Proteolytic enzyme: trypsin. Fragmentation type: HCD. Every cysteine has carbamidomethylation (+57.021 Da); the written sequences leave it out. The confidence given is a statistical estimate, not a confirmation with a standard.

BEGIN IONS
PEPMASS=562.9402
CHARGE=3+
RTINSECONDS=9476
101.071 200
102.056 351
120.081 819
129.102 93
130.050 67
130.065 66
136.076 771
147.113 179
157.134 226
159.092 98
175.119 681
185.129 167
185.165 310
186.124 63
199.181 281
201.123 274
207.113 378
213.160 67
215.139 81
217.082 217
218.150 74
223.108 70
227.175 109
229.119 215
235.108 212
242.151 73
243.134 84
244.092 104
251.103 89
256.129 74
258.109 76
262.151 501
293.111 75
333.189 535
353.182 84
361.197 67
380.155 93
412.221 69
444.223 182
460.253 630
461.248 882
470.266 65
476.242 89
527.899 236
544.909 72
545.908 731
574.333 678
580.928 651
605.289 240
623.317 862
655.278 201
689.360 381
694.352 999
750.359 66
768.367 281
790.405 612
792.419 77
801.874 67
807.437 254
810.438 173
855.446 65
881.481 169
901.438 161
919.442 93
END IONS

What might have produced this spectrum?
FSYEQLETDLQASR (very high, 99%)

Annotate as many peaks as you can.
{"y4": 461.248, "F immonium": 120.081, "Y immonium": 136.076, "y1": 175.119, "y5": 574.333, "y7": 790.405, "y3": 333.189, "y2": 262.151, "y6": 689.360, "a2": 207.113, "E immonium": 102.056, "b6": 768.367, "DL-CO internal": 201.123, "TD internal": 217.082, "DL internal": 229.119, "b2": 235.108, "b5": 655.278, "Q immonium": 101.071, "y4-NH3": 444.223, "y8-H2O": 901.438, "y8": 919.442, "b3-H2O": 380.155, "SY internal": 251.103, "LE internal": 243.134, "LE-CO internal": 215.139, "EQ internal": 258.109, "YE internal": 293.111, "QL internal": 242.151, "SY-CO internal": 223.108}

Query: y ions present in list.
y1, y2, y3, y4, y5, y6, y7 and y8.

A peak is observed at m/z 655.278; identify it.
Ion b5 is the peak at m/z 655.278: the first 5 residues (FSYEQ), charge 1+.